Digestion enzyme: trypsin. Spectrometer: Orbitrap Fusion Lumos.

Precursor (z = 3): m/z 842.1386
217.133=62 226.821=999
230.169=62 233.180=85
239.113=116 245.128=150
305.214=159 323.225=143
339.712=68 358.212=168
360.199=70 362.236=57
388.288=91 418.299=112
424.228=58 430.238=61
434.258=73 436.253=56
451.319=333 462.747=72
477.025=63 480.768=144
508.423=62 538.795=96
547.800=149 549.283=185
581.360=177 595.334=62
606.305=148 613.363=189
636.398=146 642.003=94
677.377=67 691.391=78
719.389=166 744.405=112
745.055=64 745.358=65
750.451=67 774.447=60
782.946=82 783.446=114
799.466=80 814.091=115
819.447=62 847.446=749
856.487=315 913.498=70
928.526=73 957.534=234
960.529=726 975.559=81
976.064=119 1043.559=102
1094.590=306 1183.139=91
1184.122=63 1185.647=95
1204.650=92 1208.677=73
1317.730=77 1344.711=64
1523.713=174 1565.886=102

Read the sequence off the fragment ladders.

Given a precursor m/z of 842.1386 and a charge of 3+, the neutral mass equals 2523.394 Da.

y ions in order from the C-terminus, measured from water plus a proton (19.018):
y1 451.319: +432.301 = K(+304.21)
y3 636.398: +185.079 = maybe A + N, or G + Q; order not shown
y4 799.466: +163.068 = Y
y5 856.487: +57.021 = G
y6 957.534: +101.047 = T
y7 1094.590: +137.056 = H
MH+ exceeds the last y ion by 1429.81, corresponding to a stretch that the mass alone does not identify

b series, N-terminal residue first, counted from a proton (1.007):
b1 434.258: +433.251 = E with the terminal +304.21
b2 549.283: +115.025 = a mass that would fit D
b3 606.305: +57.022 = G
b4 719.389: +113.084 = L/I
b5 847.446: +128.057 = Q
b6 960.529: +113.083 = L/I
b8 1204.650: +244.121 = maybe F + P, or L/I + M; order not shown
b9 1317.730: +113.080 = L/I

Joining the ladders at b 1317.730 and y 1094.590: 113.09 = L/I

These steps get as far as (tmtpro)-E(115.025 Da)GLQL(244.121 Da)LLHTGY(185.079 Da)K(tmtpro), leaving the gaps open. Mass does not tell L from I, so L stands for either.

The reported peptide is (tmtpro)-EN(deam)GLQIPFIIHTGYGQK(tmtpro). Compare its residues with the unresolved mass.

Gap 115.025 -> N(deam) (115.027)
Gap 244.121 -> PF (244.121)
Gap 185.079 -> GQ (185.080)
The whole peptide comes to 2523.398 Da, against 2523.394 measured.

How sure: firm
Fragment ions:
  847.446 b5
  960.529 b6
  451.319 y1
  856.487 y5
  1094.590 y7
  957.534 y6
  549.283 b2
  358.212 int. IPF
  719.389 b4
  305.214 tag ion
  245.128 int. PF
  547.800 y7^2
  606.305 b3
  636.398 y3
  239.113 int. HT
  783.446 y11^2 iso1
  538.795 y7-H2O^2
  1204.650 b8
  782.946 y11^2
  799.466 y4
  691.391 a4
  1317.730 b9
  434.258 b1
  595.334 y8-H2O^2
  217.133 int. PF-CO
  819.447 a5